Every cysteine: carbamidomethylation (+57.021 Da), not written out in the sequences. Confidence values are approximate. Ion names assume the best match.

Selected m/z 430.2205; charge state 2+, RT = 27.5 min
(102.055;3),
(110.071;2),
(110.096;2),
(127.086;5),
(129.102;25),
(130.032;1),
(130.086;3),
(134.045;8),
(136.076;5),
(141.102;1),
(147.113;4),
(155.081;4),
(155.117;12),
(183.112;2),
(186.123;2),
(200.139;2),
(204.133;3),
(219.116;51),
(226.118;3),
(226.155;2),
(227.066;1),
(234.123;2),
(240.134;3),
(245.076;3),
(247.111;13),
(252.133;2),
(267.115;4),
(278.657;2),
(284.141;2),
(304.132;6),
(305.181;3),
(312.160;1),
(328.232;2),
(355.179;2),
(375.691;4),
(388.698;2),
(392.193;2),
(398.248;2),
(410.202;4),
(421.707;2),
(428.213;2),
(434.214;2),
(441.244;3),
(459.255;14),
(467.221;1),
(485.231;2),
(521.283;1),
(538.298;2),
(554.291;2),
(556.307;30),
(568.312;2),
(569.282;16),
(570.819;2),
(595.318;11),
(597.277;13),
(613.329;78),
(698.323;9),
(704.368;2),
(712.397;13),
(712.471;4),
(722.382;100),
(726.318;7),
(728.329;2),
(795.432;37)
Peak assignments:
613.329  y_7
219.116  a_2
556.307  y_6
129.102  y_1-H2O
459.255  y_5
247.111  b_2
712.397  y_8
595.318  y_7-H2O
304.132  b_3
127.086  internal GP-CO
147.113  y_1
155.081  internal GP
410.202  internal PPGTG
305.181  y_3
240.134  b_3-CH4SO
441.244  y_5-H2O
204.133  y_2
130.086  y_1-NH3
538.298  y_6-H2O
278.657  y_6++
421.707  p-NH3++
183.112  b_2-CH4SO
186.123  y_2-H2O
252.133  internal GPP
Sequence: M(ox)VGPPGTGK 99%
Precursor error: -0.6 ppm
Backbone bonds with an ion: 7 of 8
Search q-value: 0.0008
Precursor neutral mass: 858.426 Da

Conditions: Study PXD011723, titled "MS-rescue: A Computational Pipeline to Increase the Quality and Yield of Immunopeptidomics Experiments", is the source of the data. This sample is of Homo sapiens origin. Data were acquired on peptides that had not been treated with a protease. Tandem mass spectra were obtained on Orbitrap Fusion Lumos.